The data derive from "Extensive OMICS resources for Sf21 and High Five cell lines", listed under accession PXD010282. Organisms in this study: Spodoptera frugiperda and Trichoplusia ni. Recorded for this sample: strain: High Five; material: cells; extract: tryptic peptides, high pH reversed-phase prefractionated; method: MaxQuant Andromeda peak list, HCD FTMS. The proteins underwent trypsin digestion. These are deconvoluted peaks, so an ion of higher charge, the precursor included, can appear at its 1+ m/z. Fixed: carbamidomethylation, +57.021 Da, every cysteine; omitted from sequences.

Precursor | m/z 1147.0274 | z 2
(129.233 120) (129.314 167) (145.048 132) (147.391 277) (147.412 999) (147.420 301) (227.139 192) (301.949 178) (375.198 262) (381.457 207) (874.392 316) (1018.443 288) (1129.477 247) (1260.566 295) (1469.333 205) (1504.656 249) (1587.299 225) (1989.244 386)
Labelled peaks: 375.198: y3, 874.392: y8, 1018.443: y10, 1129.477: y11-H2O, 1260.566: y12, 1504.656: y14
Top candidate: ITGQFIEDEIESGPAESDAER 90%
PTMs: none | Formula: C96H149N25O40 | Intensity explained: 33% | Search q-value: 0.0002 | Measured neutral mass: 2292.040 Da